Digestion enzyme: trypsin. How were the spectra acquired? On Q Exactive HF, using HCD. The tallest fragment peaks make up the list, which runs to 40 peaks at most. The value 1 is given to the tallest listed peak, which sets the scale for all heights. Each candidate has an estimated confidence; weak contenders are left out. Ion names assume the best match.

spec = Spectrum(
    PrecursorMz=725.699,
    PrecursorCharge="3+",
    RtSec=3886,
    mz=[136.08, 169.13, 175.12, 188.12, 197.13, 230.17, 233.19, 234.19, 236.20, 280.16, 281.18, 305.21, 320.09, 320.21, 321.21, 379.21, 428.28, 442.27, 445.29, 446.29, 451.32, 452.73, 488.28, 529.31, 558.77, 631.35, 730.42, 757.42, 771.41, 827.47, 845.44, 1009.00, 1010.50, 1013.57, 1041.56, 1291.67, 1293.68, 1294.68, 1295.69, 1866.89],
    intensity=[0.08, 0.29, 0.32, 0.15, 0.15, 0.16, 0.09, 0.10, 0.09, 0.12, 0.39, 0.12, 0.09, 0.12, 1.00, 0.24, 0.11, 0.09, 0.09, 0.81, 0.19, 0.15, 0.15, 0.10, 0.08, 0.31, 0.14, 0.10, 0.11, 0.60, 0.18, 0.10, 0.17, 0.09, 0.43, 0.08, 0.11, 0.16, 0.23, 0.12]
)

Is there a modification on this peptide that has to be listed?
Affirmative: a TMTpro tag on the N-terminus and oxidation on M5.

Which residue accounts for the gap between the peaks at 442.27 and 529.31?
The observed gap, 87.04, agrees with the residue mass of serine (S), 87.03.

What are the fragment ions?
1041.56 -> y9, 175.12 -> y1, 379.21 -> b4++, 845.44 -> y7, 488.28 -> y4, 452.73 -> b5++, 305.21 -> cleaved tag, 757.42 -> b4, 529.31 -> b2, 442.27 -> b1, 558.77 -> b7-H2O++

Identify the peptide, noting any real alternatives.
1. (tmtpro)-HSIDM(ox)ETPVLEDALER (strong)

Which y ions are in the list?
y1, y4, y7 and y9.

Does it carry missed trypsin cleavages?
No missed cleavages.

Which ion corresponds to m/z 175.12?
The annotation at m/z 175.12 is y1, which stands for the last residue (R), charge 1+.